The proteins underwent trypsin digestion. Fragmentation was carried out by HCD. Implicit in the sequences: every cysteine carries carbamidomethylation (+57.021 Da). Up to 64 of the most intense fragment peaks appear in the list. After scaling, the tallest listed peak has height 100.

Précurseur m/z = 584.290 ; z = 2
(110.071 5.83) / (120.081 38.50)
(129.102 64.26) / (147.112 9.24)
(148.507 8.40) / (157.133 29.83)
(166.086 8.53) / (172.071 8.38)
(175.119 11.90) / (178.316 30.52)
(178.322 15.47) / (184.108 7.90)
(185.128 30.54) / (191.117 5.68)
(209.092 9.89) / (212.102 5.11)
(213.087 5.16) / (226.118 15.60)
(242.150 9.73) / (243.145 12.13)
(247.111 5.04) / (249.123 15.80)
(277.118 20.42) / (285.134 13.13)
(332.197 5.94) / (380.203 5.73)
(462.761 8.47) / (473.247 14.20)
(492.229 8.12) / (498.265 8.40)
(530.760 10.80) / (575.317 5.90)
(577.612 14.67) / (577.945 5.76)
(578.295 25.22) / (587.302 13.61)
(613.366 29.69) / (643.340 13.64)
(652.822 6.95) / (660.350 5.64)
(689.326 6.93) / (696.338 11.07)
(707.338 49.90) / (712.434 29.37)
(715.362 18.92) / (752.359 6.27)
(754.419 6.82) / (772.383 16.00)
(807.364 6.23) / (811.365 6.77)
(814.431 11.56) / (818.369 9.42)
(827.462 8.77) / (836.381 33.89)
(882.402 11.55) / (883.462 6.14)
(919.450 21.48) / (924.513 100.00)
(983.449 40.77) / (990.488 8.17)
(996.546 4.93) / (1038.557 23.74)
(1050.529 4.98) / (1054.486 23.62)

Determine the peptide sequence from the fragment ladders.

The precursor's neutral mass is 1166.565 Da, given m/z 584.290 and charge 2+.

y series, C-terminal residue first, counted from water plus a proton (19.018):
y1 147.112: +128.094 = K
y ion 578.295: +431.183 = a gap that this step does not resolve
y ion 707.338: +129.043 = E
y ion 836.381: +129.043 = E
y ion 983.449: +147.068 = F
y ion 1054.486: +71.037 = A
Mass difference, last y ion to MH+: 113.09 = L/I

The b ladder begins at 1.007 (a proton) and is read from the N-terminus:
b2 185.128: +184.121 = a gap that fits A + L/I (order open)
b3 332.197: +147.069 = F

Reading, N- to C-terminus: LAFEE<gap 431.183>K (unresolved stretches are given as masses). Each L may be isoleucine.

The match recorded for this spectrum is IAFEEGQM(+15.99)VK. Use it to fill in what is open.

431.183 = GQM(+15.99)V (calculated 431.184)
Calculated mass 1166.564 Da; observed 1166.565 Da.

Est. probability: 0.99
Fragment matches: y1-H2O 129.102; y6 707.338; y8 983.449; Imm-F 120.081; y7 836.381; b2 185.128; a2 157.133; y5 578.295; y9 1054.486; y8-CH4SO 919.450; y7-CH4SO 772.383; y6-CH4SO 643.340; y7-H2O 818.369; y1 147.112; y9-CH4SO 990.488; y8^2 492.229; y6-H2O 689.326; b3 332.197
Probably mixed in: KNPDVPELVR, charge 2, m/z 583.83; its peaks: y1 175.119; b2 243.145; y5 613.366; y6 712.434; y7 827.462; y8 924.513; y9 1038.557